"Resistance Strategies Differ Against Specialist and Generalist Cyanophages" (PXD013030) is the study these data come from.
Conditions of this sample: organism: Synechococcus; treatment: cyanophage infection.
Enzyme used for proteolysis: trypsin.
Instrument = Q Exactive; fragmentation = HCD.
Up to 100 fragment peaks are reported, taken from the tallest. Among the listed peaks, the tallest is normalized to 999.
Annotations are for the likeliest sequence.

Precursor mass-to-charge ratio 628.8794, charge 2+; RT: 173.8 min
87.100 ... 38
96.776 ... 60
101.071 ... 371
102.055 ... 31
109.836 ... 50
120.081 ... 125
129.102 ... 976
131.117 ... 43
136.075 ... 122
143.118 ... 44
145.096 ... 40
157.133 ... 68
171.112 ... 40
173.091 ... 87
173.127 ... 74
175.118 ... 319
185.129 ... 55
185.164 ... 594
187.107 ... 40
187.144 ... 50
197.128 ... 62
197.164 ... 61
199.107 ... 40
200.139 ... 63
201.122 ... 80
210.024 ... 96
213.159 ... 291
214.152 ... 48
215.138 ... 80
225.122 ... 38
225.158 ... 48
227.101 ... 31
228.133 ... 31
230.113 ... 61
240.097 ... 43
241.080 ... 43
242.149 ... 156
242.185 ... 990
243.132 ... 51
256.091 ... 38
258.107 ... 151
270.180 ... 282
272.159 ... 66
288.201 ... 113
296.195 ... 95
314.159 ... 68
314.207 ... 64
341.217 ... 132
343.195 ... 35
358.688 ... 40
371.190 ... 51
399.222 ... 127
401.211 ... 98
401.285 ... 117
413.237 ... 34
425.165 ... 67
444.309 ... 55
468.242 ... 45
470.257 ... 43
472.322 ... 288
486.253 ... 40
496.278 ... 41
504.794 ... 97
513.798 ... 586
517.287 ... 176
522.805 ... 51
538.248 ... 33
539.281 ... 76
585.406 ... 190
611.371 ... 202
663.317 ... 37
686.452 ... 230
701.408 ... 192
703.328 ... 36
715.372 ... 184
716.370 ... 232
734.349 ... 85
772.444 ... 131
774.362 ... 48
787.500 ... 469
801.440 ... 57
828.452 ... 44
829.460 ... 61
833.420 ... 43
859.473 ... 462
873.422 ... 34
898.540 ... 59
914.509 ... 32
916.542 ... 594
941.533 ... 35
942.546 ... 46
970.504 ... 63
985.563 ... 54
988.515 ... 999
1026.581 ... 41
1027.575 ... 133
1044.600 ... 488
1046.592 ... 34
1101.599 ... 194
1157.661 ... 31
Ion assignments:
175.118: y1
288.201: y2
401.285: y3
472.322: y4
585.406: y5
686.452: y6
787.500: y7
916.542: y8
1044.600: y9
522.805: y9++
213.159: b2
341.217: b3
470.257: b4
898.540: y8-H2O
1026.581: y9-H2O
1027.575: y9-NH3
513.798: y9-H2O++
185.164: a2
371.190: LQE internal
101.071: immonium Q
102.055: immonium E
Interpretation: VLQETTLALLR [0.99]
Formula: C56H101N15O17; Calculated mass: 1255.7500 Da; Error: -4.6 ppm; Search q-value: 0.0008; Observed mass: 1255.744 Da; Stretches of unproven order: V1-L2